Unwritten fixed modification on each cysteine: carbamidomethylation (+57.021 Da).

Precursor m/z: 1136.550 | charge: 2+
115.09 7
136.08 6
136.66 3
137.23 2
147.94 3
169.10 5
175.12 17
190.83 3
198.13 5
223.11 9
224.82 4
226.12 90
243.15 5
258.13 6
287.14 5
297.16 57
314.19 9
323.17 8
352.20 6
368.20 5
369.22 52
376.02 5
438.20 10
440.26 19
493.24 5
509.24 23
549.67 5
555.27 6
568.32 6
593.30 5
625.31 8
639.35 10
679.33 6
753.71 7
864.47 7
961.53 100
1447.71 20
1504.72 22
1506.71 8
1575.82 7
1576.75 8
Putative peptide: AAAPQ[Deamidated]AWAGPMEEPPQAQAPPR (0.80); or AAAPQAWAGPMEEPPQAQAPPR via the M+1 peak (0.05)
A deamidated peptide is hard to tell from a heavier isotope of the unmodified one.
Organism: Homo sapiens
Assigned peaks, assuming the first: y1 at 175.12 | y3 at 369.22 | y4 at 440.26 | y5 at 568.32 | y6 at 639.35 | y8 at 864.47 | y9 at 961.53 | y13 at 1447.71 | y14 at 1504.72 | y3-NH3 at 352.20 | b6-H2O at 493.24 | b7-H2O at 679.33 | a2 at 115.09 | internal AP at 169.10 | internal PQ-CO at 198.13 | internal PQ at 226.12 | internal AW at 258.13 | internal PQA at 297.16 | internal PPQ at 323.17

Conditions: In terms of species, the sample is from Homo sapiens. The proteins had been digested by trypsin. These are HCD spectra.